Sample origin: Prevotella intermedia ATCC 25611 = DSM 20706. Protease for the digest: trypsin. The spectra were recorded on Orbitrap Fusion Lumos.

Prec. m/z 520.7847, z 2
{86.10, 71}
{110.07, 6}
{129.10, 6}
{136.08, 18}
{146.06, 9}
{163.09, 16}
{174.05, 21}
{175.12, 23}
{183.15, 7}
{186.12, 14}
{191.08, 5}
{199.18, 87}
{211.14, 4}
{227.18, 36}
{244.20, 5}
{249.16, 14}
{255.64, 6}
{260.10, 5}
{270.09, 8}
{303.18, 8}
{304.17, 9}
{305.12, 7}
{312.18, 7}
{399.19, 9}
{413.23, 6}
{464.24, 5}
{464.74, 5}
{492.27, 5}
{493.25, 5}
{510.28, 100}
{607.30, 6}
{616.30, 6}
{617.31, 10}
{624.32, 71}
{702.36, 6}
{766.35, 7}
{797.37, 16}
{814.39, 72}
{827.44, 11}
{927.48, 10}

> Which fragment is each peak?
y1	175.12
y2	312.18
y3	413.23
y4	510.28
y4²⁺	255.64
y5	624.32
y6	814.39
y7	927.48
y7²⁺	464.24
b2	227.18
y4-H2O	492.27
y4-NH3	493.25
y5-NH3	607.30
y6-NH3	797.37
y6-NH3²⁺	399.19
a2	199.18
internal LW[+3.9949]	304.17
internal W[+3.9949]N	305.12
L/I immonium	86.10
H immonium	110.07
y7²⁺+i	464.74

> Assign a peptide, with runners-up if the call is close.
  LLW[+3.9949]NPTHR, strong

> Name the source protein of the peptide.
TonB-dependent receptor (CLI71_08010, A0A2A6EEY0), residues 232 to 239 (other genes whose proteins hold it: 13).

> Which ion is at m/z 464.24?
m/z 464.24, ion y7²⁺, the last 7 residues (LWNPTHR), charge 2+.

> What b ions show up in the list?
b2.

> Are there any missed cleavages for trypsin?
There are none.